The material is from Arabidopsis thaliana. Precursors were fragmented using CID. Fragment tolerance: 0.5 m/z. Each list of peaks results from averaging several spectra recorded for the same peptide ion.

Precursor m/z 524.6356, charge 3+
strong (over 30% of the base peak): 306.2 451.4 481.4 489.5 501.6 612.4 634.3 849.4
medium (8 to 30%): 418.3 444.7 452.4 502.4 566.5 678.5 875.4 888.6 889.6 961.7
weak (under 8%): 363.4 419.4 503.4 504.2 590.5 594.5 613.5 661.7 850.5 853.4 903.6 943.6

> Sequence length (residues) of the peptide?
Residue count: 8.

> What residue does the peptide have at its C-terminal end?
Lysine, K.

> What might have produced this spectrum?
[iTRAQ8plex]-LATEELC[Carbamidomethyl]K[iTRAQ8plex]
Reliability: high, 99%

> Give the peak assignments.
* 451.4 = y1
* 481.4 = b6^2+
* 489.5 = b2
* 306.2 = y2^2+
* 418.3 = b1
* 961.7 = b6
* 452.4 = y1 isotope
* 590.5 = b3
* 419.4 = b1 isotope
* 594.5 = y2-NH3
* 853.4 = y4
* 943.6 = b6-H2O

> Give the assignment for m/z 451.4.
m/z 451.4 is assigned as y1, that is, the last residue (K), charge 1+.

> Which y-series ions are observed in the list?
y1, y2 and y4.

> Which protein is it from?
GDP-mannose 3,5-epimerase (At5g28840, Q93VR3), residues 179 to 186.

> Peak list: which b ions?
b1, b2, b3 and b6.